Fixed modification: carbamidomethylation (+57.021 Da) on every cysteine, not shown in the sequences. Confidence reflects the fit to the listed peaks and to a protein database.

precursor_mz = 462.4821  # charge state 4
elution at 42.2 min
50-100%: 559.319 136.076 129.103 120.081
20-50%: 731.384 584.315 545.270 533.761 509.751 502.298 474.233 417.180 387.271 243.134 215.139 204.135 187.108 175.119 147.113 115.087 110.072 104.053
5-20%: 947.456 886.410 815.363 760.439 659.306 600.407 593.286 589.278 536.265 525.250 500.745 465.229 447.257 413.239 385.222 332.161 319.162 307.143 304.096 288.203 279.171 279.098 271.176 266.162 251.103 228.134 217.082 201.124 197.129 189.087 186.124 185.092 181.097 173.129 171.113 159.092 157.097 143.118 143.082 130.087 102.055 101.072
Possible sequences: {"IEIGMDVAASEFHKDGK": 0.99}
Modified residues: none; Formula: C80H127N21O27S; Calculated monoisotopic mass: 1845.8931 Da; Precursor mass error: +3.3 ppm; Matched intensity: 49%; Backbone bonds with an ion: 12 of 16; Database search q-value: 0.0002; Protein match: Enolase (LOC116297526, A0A6P8I1G4); Precursor neutral mass: 1845.899 Da
Ions assigned: 147.11 is y1 | 204.14 is y2 | 319.16 is y3 | 447.26 is y4 | 584.32 is y5 | 731.38 is y6 | 947.46 is y8 | 474.23 is y8²⁺ | 509.75 is y9²⁺ | 545.27 is y10²⁺ | 243.13 is b2 | 413.24 is b4 | 659.31 is b6 | 129.10 is y1-H2O | 130.09 is y1-NH3 | 186.12 is y2-H2O | 187.11 is y2-NH3 | 465.23 is y8-H2O²⁺ | 500.75 is y9-H2O²⁺ | 536.27 is y10-H2O²⁺ | 215.14 is a2 | 304.10 is int(GMD) | 417.18 is int(IGMD) | 102.06 is imm E | 104.05 is imm M | 110.07 is imm H | 120.08 is imm F

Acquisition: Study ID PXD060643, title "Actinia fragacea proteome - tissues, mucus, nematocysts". Organism: Actinia fragacea. The sample: extract: SDT buffer protein extract, trypsin digest. The peptides come from proteins digested with trypsin. Mass spectrometer: Q Exactive HF. Fragmentation method: HCD.